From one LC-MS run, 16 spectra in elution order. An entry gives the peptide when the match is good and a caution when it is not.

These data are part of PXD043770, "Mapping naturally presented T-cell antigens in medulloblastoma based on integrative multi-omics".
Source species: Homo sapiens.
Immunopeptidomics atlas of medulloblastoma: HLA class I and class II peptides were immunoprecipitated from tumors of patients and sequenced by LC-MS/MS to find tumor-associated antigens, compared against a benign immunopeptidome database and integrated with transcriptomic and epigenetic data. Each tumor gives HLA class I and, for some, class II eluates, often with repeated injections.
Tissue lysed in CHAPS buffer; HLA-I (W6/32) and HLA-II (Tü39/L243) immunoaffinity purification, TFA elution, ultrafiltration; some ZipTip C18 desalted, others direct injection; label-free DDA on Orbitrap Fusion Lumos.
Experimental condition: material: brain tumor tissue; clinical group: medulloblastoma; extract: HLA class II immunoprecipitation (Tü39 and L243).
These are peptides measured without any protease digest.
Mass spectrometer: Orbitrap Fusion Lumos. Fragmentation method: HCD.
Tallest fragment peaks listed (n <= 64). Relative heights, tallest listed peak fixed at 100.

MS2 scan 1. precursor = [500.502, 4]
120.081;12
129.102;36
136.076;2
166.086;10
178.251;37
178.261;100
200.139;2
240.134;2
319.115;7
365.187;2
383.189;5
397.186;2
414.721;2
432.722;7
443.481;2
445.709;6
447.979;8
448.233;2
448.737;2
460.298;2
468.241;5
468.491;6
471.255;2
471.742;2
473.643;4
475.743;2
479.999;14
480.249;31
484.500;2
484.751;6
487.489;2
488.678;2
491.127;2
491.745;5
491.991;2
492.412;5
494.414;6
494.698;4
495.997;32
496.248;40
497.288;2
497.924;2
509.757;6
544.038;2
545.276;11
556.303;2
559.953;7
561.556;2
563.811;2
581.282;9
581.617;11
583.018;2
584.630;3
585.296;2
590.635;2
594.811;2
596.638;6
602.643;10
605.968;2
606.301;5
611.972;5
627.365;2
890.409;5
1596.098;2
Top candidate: unassigned

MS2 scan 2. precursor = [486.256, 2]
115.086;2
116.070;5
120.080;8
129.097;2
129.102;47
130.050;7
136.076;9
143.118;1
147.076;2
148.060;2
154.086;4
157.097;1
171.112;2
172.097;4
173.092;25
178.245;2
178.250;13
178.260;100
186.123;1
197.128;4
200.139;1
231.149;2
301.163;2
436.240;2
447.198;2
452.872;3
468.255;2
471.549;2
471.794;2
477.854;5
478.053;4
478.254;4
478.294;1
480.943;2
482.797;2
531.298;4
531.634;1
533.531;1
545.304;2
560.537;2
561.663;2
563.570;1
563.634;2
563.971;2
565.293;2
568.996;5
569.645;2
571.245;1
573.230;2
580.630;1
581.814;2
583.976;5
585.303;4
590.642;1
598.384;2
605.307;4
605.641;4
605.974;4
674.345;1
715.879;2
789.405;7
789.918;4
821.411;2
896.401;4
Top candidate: none found

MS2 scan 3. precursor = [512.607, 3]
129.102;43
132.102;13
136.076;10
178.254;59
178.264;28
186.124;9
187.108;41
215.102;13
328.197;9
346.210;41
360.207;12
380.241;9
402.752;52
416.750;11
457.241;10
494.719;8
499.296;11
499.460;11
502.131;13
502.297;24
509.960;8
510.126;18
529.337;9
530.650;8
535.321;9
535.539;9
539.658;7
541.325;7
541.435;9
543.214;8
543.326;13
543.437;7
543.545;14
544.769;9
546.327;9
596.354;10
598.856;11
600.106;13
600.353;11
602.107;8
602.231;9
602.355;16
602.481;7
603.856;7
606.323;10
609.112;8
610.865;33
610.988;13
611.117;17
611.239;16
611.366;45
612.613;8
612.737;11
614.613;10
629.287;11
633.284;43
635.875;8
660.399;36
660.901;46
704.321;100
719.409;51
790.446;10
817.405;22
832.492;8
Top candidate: GKKEYLIAGKAEGDG (probable, 90%)
Chemical formula: C67H110N18O23 | Protein's organism: Homo sapiens | Residues the ladder does not order: G1-K2, K3-Y5, G9-G15
Annotation: 136.08 immonium Y | 186.12 b2 | 328.20 int AGKA | 360.21 b6²⁺ | 416.75 b7²⁺ | 606.32 b5 | 633.28 y7 | 704.32 y8 | 719.41 b6 | 817.41 y9 | 832.49 b7

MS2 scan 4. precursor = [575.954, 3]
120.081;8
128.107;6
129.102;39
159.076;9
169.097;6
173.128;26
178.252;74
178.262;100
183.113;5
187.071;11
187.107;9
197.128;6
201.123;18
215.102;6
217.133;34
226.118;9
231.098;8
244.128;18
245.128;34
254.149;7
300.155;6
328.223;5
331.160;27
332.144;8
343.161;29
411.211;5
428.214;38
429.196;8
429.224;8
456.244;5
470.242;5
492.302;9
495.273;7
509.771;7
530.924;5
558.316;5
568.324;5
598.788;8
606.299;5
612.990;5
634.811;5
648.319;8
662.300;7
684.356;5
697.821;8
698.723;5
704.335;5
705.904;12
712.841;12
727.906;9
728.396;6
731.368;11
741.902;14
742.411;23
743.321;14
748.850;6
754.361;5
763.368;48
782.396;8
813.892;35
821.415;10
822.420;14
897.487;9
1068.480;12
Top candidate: VTTEVKSVEM[Oxidation]HHEAL (confident, 99%)
Chemical formula: C73H120N20O26S | Residues the ladder does not order: S7-M10, H11-L15
Annotation: 173.13 a2 | 183.11 b2-H2O | 201.12 b2 | 226.12 y4-H2O²⁺ | 332.14 int TTE | 598.79 y10²⁺ | 606.30 y5 | 648.32 y11²⁺ | 704.34 y12-NH3²⁺ | 712.84 y12²⁺ | 731.37 y13-CH4SO²⁺ | 754.36 y13-H2O²⁺ | 763.37 y13²⁺ | 813.89 y14²⁺ | 1068.48 y9

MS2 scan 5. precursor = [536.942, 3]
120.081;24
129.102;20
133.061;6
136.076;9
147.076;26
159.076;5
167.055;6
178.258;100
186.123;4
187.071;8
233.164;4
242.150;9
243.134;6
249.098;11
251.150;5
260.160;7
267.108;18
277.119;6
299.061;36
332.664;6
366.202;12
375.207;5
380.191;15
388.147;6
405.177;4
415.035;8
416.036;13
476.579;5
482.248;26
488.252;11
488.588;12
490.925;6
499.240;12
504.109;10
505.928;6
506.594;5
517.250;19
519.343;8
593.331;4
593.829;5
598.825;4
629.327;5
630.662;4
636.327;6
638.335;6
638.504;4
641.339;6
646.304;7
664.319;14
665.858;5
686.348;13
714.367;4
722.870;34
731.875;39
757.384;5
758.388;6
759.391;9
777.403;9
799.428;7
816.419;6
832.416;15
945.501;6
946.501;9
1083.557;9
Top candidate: EHIHFIGKIQGSDAG (probable, 90%)
Chemical formula: C71H109N21O22 | Protein's organism: Homo sapiens | Residues the ladder does not order: E1-H2, G7-D13, A14-G15
Annotation: 120.08 immonium F | 147.08 y2 | 159.08 int DA-CO | 186.12 int GK | 187.07 int DA | 242.15 int IQ | 249.10 b2-H2O | 251.15 int HI | 267.11 b2 | 332.66 b5²⁺ | 380.19 b3 | 388.15 y5-H2O | 499.24 b4-H2O | 517.25 b4 | 593.33 b10-H2O²⁺ | 593.83 b10-H2O²⁺ M+1 | 636.33 a5 | 646.30 b5-H2O | 664.32 b5 | 722.87 b13-H2O²⁺ | 731.88 b13²⁺ | 757.38 y8-H2O | 758.39 b14-H2O²⁺ | 759.39 b6-H2O | 777.40 b6 | 816.42 b7-H2O | 832.42 y9 | 945.50 y10

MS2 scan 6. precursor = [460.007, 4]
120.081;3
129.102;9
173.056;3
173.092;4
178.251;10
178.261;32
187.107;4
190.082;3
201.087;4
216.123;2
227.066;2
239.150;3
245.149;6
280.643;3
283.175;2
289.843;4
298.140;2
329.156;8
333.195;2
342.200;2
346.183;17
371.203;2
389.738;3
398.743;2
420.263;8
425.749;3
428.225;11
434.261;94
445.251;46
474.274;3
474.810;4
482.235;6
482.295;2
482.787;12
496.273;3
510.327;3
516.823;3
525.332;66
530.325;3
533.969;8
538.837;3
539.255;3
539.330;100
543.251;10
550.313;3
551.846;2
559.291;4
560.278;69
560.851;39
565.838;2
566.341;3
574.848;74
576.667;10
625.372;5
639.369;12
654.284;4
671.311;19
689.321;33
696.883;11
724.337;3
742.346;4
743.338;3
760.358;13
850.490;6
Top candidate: ELRQRLAPLAEDVRGN (confident, 99%)
Chemical formula: C77H133N27O25 | Protein's organism: Homo sapiens | Residues the ladder does not order: E1-R5, G15-N16
Annotation: 173.06 y2-NH3 | 173.09 int AE-CO | 190.08 y2 | 201.09 int AE | 280.64 y5²⁺ | 289.84 b7³⁺ | 329.16 y3-NH3 | 333.20 b5-H2O²⁺ | 342.20 b5²⁺ | 346.18 y3 | 371.20 int DVR | 389.74 b6-H2O²⁺ | 398.74 b6²⁺ | 425.75 b7-NH3²⁺ | 428.23 y4-NH3 | 434.26 b7²⁺ | 445.25 y4 | 474.27 b8-NH3²⁺ | 482.79 b8²⁺ | 530.33 b9-H2O²⁺ | 539.33 b9²⁺ | 543.25 y5-NH3 | 560.28 y5 | 565.84 b10-H2O²⁺ | 566.34 b10-H2O²⁺ M+1 | 574.85 b10²⁺ | 639.37 b11²⁺ | 671.31 y6-H2O | 689.32 y6 | 696.88 b12²⁺ | 742.35 y7-H2O | 743.34 y7-NH3 | 760.36 y7 | 850.49 b7-NH3

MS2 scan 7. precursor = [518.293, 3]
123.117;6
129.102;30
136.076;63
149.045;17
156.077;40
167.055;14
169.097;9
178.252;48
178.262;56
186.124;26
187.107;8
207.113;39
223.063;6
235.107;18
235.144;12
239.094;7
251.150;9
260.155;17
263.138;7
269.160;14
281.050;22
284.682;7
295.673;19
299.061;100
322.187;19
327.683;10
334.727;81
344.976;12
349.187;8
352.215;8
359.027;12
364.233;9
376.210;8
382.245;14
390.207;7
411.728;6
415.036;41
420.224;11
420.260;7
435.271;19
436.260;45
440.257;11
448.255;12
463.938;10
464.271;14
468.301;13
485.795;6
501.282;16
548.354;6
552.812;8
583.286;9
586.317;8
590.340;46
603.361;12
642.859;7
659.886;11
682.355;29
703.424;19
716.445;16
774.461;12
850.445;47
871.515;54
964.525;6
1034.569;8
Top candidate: YAGKYVPAIAHLIH (confident, 99%)
Chemical formula: C75H113N19O17 | Protein's organism: Homo sapiens | Residues the ladder does not order: G3-K4
Annotation: 136.08 immonium Y | 156.08 y1 | 169.10 int PA | 186.12 int GK | 207.11 a2 | 235.11 b2 | 235.14 int YV-CO | 251.15 y2-H2O | 260.16 y4²⁺ | 263.14 int YV | 269.16 y2 | 295.67 y5²⁺ | 322.19 int IAH | 349.19 int GKY | 352.22 y6²⁺ | 364.23 y3-H2O | 382.25 y3 | 390.21 b7²⁺ | 420.22 b4 | 435.27 int IAHL | 436.26 y8²⁺ | 440.26 y12³⁺ | 448.26 int GKYV | 463.94 y13³⁺ | 464.27 y13³⁺ M+1 | 485.80 y9²⁺ | 583.29 b5 | 586.32 b11²⁺ | 590.34 y5 | 603.36 int PAIAHL | 642.86 b12²⁺ | 659.89 y12²⁺ | 682.36 b6 | 703.42 y6 | 774.46 y7 | 850.45 b8 | 871.52 y8 | 1034.57 b10

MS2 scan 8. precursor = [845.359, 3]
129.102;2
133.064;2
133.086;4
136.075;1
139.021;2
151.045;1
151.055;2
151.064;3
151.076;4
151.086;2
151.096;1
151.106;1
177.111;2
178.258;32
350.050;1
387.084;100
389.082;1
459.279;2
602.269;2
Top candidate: unidentified

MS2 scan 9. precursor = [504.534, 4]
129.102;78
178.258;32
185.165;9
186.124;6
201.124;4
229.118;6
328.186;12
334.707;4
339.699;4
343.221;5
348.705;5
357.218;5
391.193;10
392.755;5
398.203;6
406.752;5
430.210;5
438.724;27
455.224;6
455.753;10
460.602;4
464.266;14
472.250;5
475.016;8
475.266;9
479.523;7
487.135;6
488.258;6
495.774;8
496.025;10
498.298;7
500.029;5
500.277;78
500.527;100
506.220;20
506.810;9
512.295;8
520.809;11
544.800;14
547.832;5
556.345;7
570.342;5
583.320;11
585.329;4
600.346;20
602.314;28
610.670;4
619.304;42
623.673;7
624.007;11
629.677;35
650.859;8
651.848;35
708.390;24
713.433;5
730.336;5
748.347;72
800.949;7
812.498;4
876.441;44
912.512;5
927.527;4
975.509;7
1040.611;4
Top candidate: KGTQGKIVDLVKELDRDT (confident, 99%)
Chemical formula: C86H151N25O30 | Protein's organism: Homo sapiens | Residues the ladder does not order: T3-Q4, R16-T18
Annotation: 186.12 b2 | 201.12 int DL-CO | 229.12 int DL | 328.19 int IVD | 348.71 b7-NH3²⁺ | 357.22 b7²⁺ | 391.19 y3 | 398.20 b4-NH3 | 406.75 b8²⁺ | 430.21 y7-NH3²⁺ | 438.72 y7²⁺ | 455.22 b5-NH3 | 455.75 b9-NH3²⁺ | 464.27 b9²⁺ | 472.25 b5 | 488.26 y8²⁺ | 500.03 p-H2O⁴⁺ | 500.28 p-NH3⁴⁺ | 500.53 p-NH3⁴⁺ M+1 | 506.22 y4 | 512.30 b10-NH3²⁺ | 520.81 b10²⁺ | 544.80 y9²⁺ | 570.34 b11²⁺ | 583.32 b6-NH3 | 600.35 b6 | 602.31 y10²⁺ | 610.67 y16³⁺ | 619.30 y5 | 629.68 y17³⁺ | 651.85 y11²⁺ | 708.39 y12²⁺ | 713.43 b7 | 730.34 y6-H2O | 748.35 y6 | 800.95 y14²⁺ | 812.50 b8 | 876.44 y7 | 927.53 b9 | 975.51 y8 | 1040.61 b10

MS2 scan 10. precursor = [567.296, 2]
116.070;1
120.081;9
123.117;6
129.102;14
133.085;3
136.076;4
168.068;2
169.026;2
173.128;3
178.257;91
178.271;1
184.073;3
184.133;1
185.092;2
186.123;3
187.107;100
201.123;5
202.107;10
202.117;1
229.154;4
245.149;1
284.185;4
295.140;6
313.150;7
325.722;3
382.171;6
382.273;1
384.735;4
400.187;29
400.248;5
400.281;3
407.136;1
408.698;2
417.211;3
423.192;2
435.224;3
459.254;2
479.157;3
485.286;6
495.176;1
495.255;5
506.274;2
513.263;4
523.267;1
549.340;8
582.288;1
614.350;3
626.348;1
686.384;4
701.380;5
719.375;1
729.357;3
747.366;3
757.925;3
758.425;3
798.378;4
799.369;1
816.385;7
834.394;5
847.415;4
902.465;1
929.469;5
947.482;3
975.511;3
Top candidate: LSFSPSQSLPA (probable, 90%)
Chemical formula: C51H80N12O17 | Residues the ladder does not order: L1-S2, F3-S4, P5-Q7, P10-A11
Annotation: 120.08 immonium F | 173.13 a2 | 187.11 y2 | 201.12 b2 | 295.14 int PSQ-H2O | 313.15 int PSQ | 417.21 b4-H2O | 435.22 b4 | 513.26 int PSQSL | 719.38 a7 | 729.36 b7-H2O | 747.37 b7 | 816.39 b8-H2O | 834.39 b8 | 929.47 b9-H2O | 947.48 b9

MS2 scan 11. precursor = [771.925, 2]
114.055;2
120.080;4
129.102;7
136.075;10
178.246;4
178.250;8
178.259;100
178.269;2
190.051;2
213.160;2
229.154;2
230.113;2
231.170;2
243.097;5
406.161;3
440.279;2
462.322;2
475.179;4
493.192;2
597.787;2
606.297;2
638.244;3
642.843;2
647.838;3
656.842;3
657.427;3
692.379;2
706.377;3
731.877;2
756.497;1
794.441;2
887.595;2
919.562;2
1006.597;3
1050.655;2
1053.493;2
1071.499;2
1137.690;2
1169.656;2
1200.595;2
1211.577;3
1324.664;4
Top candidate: [Acetyl]-AEYSYVKSTKLVL (confident, 99%)
Chemical formula: C72H115N15O22 | Protein's organism: Homo sapiens | Residues the ladder does not order: V6-T9, K10-L11
Annotation: 114.06 b1 | 136.08 immonium Y | 213.16 y2-H2O | 231.17 y2 | 243.10 b2 | 406.16 b3 | 475.18 b4-H2O | 493.19 b4 | 638.24 b5-H2O | 647.84 b11-H2O²⁺ | 656.84 b11²⁺ | 706.38 b12²⁺ | 887.60 y8 | 1050.66 y9 | 1053.49 b9-H2O | 1071.50 b9 | 1137.69 y10

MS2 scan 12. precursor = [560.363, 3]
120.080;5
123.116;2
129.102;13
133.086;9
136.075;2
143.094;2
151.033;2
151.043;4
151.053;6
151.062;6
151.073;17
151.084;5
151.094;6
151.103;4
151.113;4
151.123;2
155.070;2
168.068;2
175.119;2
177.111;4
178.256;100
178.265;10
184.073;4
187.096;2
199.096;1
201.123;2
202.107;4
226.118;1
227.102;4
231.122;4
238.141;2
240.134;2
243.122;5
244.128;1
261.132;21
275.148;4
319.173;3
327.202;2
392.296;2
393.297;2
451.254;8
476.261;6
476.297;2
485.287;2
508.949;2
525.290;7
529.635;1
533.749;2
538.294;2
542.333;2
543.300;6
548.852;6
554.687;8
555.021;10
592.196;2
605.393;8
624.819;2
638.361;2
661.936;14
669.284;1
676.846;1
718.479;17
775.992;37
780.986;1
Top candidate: KDIILPFRVIPLVR (probable, 90%)
Chemical formula: C81H139N21O17 | Protein's organism: Homo sapiens | Residues the ladder does not order: P6-V13
Annotation: 120.08 immonium F | 175.12 y1 | 226.12 b2-H2O | 227.10 b2-NH3 | 244.13 b2 | 548.85 y9²⁺ | 554.69 p-NH3³⁺ | 555.02 p-NH3³⁺ M+1 | 605.39 y10²⁺ | 661.94 y11²⁺ | 718.48 y12²⁺ | 775.99 y13²⁺

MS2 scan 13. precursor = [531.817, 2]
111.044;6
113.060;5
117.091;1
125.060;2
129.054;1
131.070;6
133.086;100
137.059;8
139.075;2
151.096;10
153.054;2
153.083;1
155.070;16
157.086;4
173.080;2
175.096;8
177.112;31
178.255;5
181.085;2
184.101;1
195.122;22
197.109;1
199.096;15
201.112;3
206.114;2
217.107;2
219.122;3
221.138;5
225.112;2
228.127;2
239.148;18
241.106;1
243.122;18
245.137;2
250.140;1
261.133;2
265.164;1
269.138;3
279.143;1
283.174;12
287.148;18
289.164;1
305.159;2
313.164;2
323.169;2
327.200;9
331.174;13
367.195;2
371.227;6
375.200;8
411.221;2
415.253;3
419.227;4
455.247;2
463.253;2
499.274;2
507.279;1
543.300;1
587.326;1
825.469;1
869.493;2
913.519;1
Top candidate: unidentified

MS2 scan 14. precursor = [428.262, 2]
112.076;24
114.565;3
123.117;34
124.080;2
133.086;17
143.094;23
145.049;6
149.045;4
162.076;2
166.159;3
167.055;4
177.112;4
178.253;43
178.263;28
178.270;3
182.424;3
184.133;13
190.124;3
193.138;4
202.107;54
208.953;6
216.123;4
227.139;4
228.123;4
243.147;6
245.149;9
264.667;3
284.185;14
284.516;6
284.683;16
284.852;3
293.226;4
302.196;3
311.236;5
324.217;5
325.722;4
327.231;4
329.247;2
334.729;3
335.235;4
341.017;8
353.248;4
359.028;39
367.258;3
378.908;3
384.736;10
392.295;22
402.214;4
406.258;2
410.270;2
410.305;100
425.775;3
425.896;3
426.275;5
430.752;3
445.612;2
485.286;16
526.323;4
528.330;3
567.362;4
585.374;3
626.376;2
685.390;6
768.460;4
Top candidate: unidentified

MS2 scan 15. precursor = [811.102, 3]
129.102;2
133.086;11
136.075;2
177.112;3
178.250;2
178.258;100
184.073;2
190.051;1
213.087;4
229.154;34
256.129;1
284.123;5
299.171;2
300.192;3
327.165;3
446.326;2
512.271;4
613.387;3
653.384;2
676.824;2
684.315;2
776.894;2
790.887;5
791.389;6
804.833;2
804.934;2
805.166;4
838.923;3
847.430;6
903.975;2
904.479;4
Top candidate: TPGAPTEKDWAQVQALLLPDAPL (probable, 90%)
Chemical formula: C111H175N27O34 | Protein's organism: Homo sapiens | Residues the ladder does not order: T1-G3, P5-A15, P19-D20, P22-L23
Annotation: 229.15 y2 | 256.13 b3 | 284.12 int PDA | 299.17 a4 | 300.19 y3 | 327.17 b4 | 512.27 y5 | 790.89 b15²⁺ | 791.39 b15²⁺ M+1 | 838.92 b16-NH3²⁺ | 847.43 b16²⁺ | 903.98 b17²⁺ | 904.48 b17²⁺ M+1

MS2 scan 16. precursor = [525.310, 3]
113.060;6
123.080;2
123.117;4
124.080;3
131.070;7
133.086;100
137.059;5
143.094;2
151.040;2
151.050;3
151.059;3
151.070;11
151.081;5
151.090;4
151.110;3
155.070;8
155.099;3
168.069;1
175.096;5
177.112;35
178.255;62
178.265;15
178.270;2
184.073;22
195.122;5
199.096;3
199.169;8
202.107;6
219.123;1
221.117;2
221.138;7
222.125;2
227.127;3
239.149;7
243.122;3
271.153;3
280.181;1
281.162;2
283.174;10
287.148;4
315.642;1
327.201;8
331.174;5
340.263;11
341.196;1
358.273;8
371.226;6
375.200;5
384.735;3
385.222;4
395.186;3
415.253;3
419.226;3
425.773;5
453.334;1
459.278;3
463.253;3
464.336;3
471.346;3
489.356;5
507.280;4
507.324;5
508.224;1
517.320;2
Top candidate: none found